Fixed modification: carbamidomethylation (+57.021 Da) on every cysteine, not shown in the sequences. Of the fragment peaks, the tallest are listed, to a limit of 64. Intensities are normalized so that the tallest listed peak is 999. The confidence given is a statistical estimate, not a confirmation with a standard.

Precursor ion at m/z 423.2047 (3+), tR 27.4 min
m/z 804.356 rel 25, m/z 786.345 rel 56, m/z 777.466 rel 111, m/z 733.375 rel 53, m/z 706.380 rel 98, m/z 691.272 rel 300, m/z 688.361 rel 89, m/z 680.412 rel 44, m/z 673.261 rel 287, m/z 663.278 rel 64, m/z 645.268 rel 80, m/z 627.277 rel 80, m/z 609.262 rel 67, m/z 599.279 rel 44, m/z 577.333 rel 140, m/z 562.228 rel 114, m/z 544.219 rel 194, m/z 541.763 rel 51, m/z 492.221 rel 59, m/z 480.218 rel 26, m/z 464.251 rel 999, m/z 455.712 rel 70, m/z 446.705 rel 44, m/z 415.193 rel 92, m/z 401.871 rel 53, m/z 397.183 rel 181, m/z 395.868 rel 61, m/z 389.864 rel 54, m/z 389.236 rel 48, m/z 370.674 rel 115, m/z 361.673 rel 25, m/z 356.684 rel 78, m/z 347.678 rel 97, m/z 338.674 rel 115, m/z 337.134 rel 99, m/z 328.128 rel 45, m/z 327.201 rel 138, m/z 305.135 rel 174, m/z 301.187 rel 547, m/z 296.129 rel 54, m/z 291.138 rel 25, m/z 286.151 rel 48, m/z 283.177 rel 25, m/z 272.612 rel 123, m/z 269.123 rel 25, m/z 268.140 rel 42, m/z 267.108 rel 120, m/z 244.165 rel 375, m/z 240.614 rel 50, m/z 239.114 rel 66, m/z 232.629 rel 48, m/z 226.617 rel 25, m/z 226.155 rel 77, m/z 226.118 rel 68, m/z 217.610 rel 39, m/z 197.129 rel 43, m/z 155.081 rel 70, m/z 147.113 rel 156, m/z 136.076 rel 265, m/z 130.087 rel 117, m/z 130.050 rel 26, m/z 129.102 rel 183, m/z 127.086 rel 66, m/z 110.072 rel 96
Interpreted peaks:
- 147.113: y1 +K
- 244.165: y2 +P
- 301.187: y3 +G
- 464.251: y4 +Y
- 232.629: y4++
- 577.333: y5 +L
- 706.380: y6 +E
- 286.151: b2 +ER
- 415.193: b3 +E
- 562.228: b4 +M[+15.9949]
- 691.272: b5 +E
- 804.356: b6 +L
- 129.102: y1-H2O
- 130.087: y1-NH3
- 226.155: y2-H2O
- 283.177: y3-H2O
- 688.361: y6-H2O
- 268.140: b2-H2O
- 269.123: b2-NH3
- 397.183: b3-H2O
- 544.219: b4-H2O
- 272.612: b4-H2O++
- 627.277: b5-CH4SO
- 673.261: b5-H2O
- 337.134: b5-H2O++
- 786.345: b6-H2O
- 663.278: a5
- 401.871: precursor-CH4SO+++
- 127.086: internal GP-CO
- 155.081: internal GP
- 136.076: Imm-Y
Best candidate: EREM[+15.9949]ELYGPK (confidence 0.99)
Modified residues: oxidation on M4; Formula: C54H86N14O19S; Mass error: +0.7 ppm; Bonds covered: 8 of 9; Protein's organism: Homo sapiens; Precursor neutral mass: 1266.592 Da; Residues whose order the peaks leave open: E1-R2

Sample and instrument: The sample was obtained from Homo sapiens. For digestion, trypsin was used. Fragmentation method: HCD.